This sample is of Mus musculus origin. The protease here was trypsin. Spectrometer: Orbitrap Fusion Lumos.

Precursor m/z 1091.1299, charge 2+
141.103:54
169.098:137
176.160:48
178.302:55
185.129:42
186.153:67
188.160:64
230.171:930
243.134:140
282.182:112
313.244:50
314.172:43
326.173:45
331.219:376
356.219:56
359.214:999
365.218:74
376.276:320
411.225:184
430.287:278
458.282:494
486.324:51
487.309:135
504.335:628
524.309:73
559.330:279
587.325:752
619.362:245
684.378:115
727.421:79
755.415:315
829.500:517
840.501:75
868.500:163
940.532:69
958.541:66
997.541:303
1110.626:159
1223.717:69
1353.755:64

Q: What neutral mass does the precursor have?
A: Take the m/z, subtract 1.00728, multiply what remains by 2, and you get 2180.245 Da.

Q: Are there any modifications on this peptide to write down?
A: Yes. Present: a TMT 6/10/11-plex tag on the N-terminus and a TMT 6/10/11-plex tag on K15.

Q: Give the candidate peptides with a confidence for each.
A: [TMT6plex]-EVEPALELLEPIDQK[TMT6plex] (prob. 99%)

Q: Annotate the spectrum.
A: int(PA-CO) 141.10 | int(PA) 169.10 | int(AL) 185.13 | tag ion 230.17 | int(LE) 243.13 | int(PAL) 282.18 | int(ALE) 314.17 | int(VEP) 326.17 | a1 331.22 | int(LEL) 356.22 | b1 359.21 | y1 376.28 | int(EPAL) 411.23 | a2 430.29 | b2 458.28 | y2-H2O 486.32 | y2-NH3 487.31 | y2 504.34 | int(PALEL) 524.31 | a3 559.33 | b3 587.33 | y3 619.36 | b4 684.38 | a5 727.42 | b5 755.42 | y5 829.50 | a6 840.50 | b6 868.50 | y6-H2O 940.53 | y6 958.54 | b7 997.54 | b8 1110.63 | b9 1223.72